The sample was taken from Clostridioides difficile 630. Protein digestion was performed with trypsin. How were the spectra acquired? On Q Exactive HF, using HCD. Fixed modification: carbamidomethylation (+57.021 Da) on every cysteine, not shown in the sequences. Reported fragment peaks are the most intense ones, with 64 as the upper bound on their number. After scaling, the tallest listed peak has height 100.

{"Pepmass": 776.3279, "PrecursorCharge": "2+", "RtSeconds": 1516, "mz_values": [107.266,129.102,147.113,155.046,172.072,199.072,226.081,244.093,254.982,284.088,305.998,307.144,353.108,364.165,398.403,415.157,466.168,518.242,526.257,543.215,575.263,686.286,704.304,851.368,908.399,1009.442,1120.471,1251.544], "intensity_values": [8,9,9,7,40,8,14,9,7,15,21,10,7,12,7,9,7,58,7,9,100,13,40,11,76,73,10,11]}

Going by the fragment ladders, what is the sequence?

The precursor has m/z 776.3279 and charge 2+, which gives a neutral mass of 1550.641 Da.

Beginning at water plus a proton (19.018), read the y ions from the C-terminus:
y1 147.113: +128.095 = K
y2 307.144: +160.031 = C(+57.02)
y3 364.165: +57.021 = G
y5 518.242: +154.077 = a gap, perhaps G + P
y6 575.263: +57.021 = G
y7 704.304: +129.041 = E
y8 851.368: +147.064 = F
y9 908.399: +57.031 = G
y10 1009.442: +101.043 = T
y12 1251.544: +242.102 = a gap, perhaps N + Q
MH+ - last y ion: 300.10 = a gap, perhaps H + Y, or N + W

Here is the b series, read from the N-terminus and starting from a proton (1.007):
b2 172.072: +171.065 = a gap, perhaps G + N
b4 415.157: +243.085 = a gap, perhaps D + Q, or E + N, or G + W
b5 543.215: +128.058 = Q

From b 172.072, y 1251.544 and the neutral mass: 129.04 = E
From b 415.157, y 1251.544 and the neutral mass: 114.05 = N

Putting the steps together: <171.065>ENQTGFEG<154.077>GCK. This is not a full sequence.

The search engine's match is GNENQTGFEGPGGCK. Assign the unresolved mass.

171.065 Da is GN, whose residues add up to 171.064.
154.077 Da is PG, whose residues add up to 154.074.
The whole peptide comes to 1550.642 Da, against 1550.641 measured.

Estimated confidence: 99%
Peak identities: y1-18 (129.102), y1 (147.113), b2-17 (155.046), b2 (172.072), NE-18 internal (226.081), NE internal (244.093), b3-17 (284.088), y2 (307.144), y3 (364.165), b4 (415.157), y5 (518.242), b5 (543.215), y6 (575.263), y7 (704.304), y8 (851.368), y9 (908.399), y10 (1009.442), y11-17 (1120.471), y12 (1251.544)